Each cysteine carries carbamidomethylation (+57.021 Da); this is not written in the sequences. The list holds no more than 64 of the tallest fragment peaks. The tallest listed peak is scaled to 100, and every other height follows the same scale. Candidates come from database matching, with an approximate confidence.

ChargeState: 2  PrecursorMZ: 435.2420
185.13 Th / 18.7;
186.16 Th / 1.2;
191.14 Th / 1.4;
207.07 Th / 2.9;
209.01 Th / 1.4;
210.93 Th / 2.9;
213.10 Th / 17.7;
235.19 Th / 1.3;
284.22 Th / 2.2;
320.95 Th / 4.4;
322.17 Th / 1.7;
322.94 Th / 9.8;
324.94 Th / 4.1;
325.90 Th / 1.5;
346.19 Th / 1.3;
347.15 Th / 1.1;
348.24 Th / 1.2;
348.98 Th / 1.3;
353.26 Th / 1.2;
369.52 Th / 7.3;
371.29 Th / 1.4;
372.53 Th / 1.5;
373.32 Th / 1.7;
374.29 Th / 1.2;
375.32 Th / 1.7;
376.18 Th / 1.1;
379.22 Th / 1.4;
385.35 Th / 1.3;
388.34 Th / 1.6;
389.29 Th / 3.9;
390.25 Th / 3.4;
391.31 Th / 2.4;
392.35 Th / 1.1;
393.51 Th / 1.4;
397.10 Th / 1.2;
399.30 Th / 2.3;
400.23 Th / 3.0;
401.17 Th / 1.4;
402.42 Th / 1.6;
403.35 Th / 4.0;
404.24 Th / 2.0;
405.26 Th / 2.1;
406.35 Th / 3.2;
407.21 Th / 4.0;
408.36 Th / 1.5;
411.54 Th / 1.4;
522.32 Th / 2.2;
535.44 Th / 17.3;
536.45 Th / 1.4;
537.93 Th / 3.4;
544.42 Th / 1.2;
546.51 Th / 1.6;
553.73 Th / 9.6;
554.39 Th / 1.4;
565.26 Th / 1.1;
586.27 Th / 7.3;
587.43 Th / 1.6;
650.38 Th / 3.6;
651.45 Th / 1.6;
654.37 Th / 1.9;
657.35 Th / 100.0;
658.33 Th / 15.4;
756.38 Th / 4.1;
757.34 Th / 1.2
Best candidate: LVAFYEK
Estimated confidence: medium, 70%
Runners-up: none of these (very low, 30%)
Precursor neutral mass: 868.469 Da
Marked peaks: 185.13: a2, 213.10: b2, 284.22: b3, 403.35: a4, 586.27: y4, 587.43: y4 isotope, 657.35: y5, 658.33: y5 isotope, 756.38: y6, 757.34: y6 isotope

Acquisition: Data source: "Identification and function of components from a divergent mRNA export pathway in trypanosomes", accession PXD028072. Derived from Trypanosoma cruzi Dm28c. Experimental condition: strain: Dm28c; genotype: wild type. Proteolysis: trypsin. Acquisition was done on LTQ Orbitrap XL ETD. Low-resolution MS/MS; allow 0.5 m/z on fragment masses.